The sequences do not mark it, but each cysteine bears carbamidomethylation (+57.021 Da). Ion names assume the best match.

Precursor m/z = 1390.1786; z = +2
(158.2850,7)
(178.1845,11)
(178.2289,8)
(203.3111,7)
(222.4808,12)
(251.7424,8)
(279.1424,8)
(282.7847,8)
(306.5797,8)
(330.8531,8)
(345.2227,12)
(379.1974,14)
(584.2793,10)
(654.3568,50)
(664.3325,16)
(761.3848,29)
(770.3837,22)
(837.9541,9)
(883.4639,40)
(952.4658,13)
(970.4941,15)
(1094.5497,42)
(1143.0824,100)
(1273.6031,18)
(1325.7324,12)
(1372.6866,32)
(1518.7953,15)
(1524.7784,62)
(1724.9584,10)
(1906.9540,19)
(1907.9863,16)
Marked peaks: y3 +AVR at 345.2227, y6 +PPD at 654.3568, y14 at 1524.7784, y18 at 1906.9540, y21 2+ +PPS at 1094.5497, y22 2+ +P at 1143.0824, internal-PPPS at 379.1974
Peptide call: TYETPPPSPGLDPTFSNQPVPPDAVR [weak]

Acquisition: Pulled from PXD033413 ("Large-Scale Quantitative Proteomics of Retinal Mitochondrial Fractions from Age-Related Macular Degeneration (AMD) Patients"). This one is from Homo sapiens. Sample details: material: retinal pigment epithelium, organelle-enriched fraction; clinical group: no AMD (Minnesota Grading System stage 1). The digest was prepared with trypsin. Instrument of acquisition: Orbitrap Fusion Lumos.